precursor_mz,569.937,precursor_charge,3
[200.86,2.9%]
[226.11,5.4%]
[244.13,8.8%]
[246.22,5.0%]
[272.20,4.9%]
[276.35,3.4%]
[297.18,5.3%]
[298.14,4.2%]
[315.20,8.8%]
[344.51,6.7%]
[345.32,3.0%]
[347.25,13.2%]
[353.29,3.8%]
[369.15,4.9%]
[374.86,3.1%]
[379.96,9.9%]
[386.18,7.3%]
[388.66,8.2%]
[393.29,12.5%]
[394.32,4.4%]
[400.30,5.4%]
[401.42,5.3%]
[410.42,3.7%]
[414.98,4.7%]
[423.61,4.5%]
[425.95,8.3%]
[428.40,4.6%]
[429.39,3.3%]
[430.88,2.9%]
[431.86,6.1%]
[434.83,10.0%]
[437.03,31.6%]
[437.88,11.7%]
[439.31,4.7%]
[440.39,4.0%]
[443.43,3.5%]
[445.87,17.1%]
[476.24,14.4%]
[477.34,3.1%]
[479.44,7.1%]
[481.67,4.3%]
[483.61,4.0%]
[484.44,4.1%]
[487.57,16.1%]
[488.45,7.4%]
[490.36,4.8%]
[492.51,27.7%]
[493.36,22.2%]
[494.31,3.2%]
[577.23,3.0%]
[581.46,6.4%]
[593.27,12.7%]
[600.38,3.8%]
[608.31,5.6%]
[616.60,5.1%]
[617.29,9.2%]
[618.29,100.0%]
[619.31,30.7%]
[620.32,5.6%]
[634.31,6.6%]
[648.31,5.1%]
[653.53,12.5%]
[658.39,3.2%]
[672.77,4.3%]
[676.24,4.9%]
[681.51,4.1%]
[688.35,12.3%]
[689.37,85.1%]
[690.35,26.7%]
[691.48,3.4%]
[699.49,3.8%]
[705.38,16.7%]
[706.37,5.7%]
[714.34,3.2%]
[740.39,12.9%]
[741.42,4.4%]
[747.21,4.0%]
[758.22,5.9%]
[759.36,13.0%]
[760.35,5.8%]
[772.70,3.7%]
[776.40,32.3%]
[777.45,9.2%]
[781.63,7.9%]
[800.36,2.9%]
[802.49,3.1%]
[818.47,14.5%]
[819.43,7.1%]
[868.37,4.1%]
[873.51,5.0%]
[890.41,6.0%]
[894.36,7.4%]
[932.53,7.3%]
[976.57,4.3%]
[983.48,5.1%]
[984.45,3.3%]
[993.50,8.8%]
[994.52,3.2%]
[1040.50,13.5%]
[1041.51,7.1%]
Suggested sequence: QDRYAAANEAAAEAEK - high
Mods: none
Elemental formula: C70H110N22O28
Protein match: Polyribonucleotide nucleotidyltransferase (pnp, Q6MMS2)
Position in protein: 262-277
Residues whose order the peaks leave open: Q1-D2, Y4-A5, A14-K16
Assignments: 618.29 y(6), 689.37 y(7), 776.40 b(7), 619.31 y(6) iso1, 690.35 y(7) iso1, 445.87 b(8)^2+, 705.38 b(6), 818.47 y(8), 476.24 y(4), 347.25 y(3), 759.36 b(7)-NH3, 688.35 b(6)-NH3, 777.45 b(7) iso1, 244.13 b(2), 388.66 b(7)^2+, 932.53 y(9), 819.43 y(8) iso1, 634.31 b(5), 890.41 b(8), 760.35 b(7)-NH3 iso1, 706.37 b(6) iso1, 400.30 b(3), 226.11 b(2)-H2O, 477.34 y(4) iso1

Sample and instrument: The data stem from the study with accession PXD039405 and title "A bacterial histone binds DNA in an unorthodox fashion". Sample details: organism: Bdellovibrio bacteriovorus; material: cells; extract: sucrose gradient top fraction (soluble cytosolic proteins); method: LTQ Orbitrap Velos, CID, 120 min stepped gradient. The proteins were cleaved with trypsin. Which fragmentation method? CID. Fragments were measured at unit resolution, so match them within 0.5 m/z.